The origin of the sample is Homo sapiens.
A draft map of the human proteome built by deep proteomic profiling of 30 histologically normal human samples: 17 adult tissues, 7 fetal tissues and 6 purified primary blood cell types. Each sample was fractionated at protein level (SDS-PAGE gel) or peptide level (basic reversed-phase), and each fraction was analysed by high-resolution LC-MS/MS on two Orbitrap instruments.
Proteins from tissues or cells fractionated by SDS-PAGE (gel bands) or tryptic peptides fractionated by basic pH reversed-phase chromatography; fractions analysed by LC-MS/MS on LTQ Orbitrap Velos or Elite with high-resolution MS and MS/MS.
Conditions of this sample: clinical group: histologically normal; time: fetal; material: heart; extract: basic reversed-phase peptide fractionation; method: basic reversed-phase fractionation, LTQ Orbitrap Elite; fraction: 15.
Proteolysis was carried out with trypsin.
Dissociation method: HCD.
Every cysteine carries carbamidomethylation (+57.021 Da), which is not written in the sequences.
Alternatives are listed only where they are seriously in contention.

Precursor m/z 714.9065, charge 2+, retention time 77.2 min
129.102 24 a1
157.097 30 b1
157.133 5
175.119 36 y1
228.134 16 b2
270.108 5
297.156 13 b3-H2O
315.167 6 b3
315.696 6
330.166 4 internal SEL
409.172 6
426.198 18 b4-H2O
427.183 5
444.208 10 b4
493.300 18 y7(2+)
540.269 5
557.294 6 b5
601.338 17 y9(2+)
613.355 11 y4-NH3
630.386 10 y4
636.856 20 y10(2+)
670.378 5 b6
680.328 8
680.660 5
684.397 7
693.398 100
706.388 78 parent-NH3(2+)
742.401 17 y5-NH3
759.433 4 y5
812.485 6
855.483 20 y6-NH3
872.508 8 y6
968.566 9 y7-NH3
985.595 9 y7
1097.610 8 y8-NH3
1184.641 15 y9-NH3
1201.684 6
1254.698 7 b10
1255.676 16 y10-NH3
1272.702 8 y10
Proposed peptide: [Carbamyl]-LASELLEWIRR - 90%
PTMs: carbamylation on the N-terminus; Intensity explained: 73%; Bond coverage: 8 of 10; Neutral mass: 1427.798 Da; Residues whose order the peaks leave open: W8-R10